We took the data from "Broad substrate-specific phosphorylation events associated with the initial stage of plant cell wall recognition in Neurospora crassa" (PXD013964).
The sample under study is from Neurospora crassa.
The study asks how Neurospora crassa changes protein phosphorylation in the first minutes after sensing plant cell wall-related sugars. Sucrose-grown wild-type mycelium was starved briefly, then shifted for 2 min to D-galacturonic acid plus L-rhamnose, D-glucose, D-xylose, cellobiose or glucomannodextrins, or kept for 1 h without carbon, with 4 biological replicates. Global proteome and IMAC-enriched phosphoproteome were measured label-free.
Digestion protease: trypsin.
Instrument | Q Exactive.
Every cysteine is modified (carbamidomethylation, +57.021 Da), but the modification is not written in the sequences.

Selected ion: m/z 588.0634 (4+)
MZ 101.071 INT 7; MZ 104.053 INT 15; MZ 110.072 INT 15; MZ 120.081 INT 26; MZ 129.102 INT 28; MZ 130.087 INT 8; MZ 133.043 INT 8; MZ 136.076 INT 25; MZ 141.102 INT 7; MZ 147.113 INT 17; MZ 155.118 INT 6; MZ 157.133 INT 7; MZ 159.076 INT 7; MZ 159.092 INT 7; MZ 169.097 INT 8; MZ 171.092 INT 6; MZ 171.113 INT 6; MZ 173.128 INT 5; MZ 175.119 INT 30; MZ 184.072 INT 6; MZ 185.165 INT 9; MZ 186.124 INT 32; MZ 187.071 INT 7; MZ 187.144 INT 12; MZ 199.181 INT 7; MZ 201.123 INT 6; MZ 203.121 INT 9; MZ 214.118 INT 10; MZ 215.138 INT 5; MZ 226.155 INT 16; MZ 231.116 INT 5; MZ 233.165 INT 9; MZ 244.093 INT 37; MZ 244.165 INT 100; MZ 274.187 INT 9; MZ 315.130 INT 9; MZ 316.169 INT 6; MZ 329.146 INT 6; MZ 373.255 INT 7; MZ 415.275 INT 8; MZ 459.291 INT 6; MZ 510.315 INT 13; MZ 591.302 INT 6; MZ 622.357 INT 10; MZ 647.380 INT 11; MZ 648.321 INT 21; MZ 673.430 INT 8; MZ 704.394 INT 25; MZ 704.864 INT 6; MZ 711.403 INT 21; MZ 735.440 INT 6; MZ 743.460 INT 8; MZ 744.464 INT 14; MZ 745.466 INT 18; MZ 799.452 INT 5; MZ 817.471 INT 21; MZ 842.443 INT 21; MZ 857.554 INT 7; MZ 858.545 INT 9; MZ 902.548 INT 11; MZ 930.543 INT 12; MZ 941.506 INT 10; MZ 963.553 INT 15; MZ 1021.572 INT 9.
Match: KPELGSVMVIGGCGFLGHHVVR [high]
Elemental formula: C104H169N31O27S2 | Error: -0.0 ppm | Cleavages seen: 14 of 21 | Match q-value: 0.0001 | Protein: Sterol-4-alpha-carboxylate 3-dehydrogenase ERG26, decarboxylating (NCU02693, Q7SH36) | Taxon: Neurospora crassa | Precursor neutral mass: 2348.224 Da
Peak labels: imm. M = 104.053 | imm. H = 110.072 | imm. F = 120.081 | imm. C(cam) = 133.043 | b3-18^2 = 169.097 | y1 = 175.119 | b2 = 226.155 | y2 = 274.187 | y3 = 373.255 | y4 = 510.315 | y10^2 = 591.302 | y5 = 647.380 | y12^2 = 648.321 | y6 = 704.394 | y13^2 = 704.864 | b7 = 711.403 | y7 = 817.471 | b8 = 842.443 | b9 = 941.506 | y9 = 1021.572